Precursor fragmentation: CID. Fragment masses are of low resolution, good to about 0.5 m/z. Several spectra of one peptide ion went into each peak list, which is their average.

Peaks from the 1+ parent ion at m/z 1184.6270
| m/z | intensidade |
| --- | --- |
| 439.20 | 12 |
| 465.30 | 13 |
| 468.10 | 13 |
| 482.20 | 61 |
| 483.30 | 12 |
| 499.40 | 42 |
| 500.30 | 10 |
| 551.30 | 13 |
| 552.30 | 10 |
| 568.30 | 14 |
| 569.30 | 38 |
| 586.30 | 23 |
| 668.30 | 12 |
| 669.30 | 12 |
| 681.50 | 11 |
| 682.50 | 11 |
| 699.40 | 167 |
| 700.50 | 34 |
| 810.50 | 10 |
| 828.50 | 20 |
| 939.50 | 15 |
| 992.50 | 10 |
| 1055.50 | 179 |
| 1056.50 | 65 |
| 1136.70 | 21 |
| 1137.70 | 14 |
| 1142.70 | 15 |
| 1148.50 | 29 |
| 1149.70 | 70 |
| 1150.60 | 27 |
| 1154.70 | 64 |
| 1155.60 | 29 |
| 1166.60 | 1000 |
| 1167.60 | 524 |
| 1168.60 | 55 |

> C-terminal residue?
R (arginine).

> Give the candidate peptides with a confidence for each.
1) EVQEISPNLR | almost certain

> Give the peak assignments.
586.30: y(5); 699.40: y(6); 1055.50: y(9); 1166.60: parent-H2O; 700.50: y(6) isotope; 1056.50: y(9) isotope

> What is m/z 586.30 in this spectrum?
The peak at m/z 586.30 is y(5): the last 5 residues (SPNLR), charge 1+.

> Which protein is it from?
UPF0325 protein YaeH (yaeH, P62768), residues 68 to 77.

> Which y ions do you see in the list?
y5, y6 and y9.